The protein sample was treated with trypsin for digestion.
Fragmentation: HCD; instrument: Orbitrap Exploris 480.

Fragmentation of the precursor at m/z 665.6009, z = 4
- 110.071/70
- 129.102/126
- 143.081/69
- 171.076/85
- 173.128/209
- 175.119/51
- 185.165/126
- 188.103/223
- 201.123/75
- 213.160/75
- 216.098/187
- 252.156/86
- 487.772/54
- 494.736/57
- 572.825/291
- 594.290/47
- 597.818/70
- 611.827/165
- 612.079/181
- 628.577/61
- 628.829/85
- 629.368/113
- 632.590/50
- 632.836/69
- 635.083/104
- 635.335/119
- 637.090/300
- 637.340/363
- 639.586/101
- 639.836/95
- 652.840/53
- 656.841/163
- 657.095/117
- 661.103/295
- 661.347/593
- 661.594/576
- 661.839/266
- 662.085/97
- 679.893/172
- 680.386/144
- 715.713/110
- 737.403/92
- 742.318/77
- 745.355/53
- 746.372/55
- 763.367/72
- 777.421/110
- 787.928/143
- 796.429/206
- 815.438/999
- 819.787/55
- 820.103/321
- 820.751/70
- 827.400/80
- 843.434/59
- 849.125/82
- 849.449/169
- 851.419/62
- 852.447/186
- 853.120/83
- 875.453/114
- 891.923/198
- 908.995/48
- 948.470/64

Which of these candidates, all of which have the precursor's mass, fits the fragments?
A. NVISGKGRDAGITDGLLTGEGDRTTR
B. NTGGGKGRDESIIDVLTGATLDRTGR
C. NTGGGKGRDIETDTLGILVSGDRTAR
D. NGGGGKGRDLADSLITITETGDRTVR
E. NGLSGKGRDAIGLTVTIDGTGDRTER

C
Matched b and y ions stand at 3 for A, 8 for B, 17 for C, 2 for D and 3 for E.

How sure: 0.99
Ions assigned: 175.119: y1, 185.165: int. LV-CO, 188.103: a2, 213.160: int. LV, 216.098: b2, 252.156: y4^2, 487.772: y9^2, 572.825: y11^2, 611.827: y24^4, 612.079: y24^4 13C, 629.368: y12^2, 637.090: y25^4, 637.340: y25^4 13C, 661.103: precursor-H2O^4, 661.347: precursor-NH3^4, 661.594: precursor-NH3^4 13C, 661.839: precursor-NH3^4 13C2, 662.085: precursor-NH3^4 13C3, 679.893: y13^2, 715.713: y20^3, 737.403: y14^2, 745.355: y7-NH3, 777.421: y22^3, 787.928: y15^2, 796.429: y23^3, 815.438: y24^3, 843.434: b17^2, 849.125: y25^3, 852.447: y16^2, 908.995: y17^2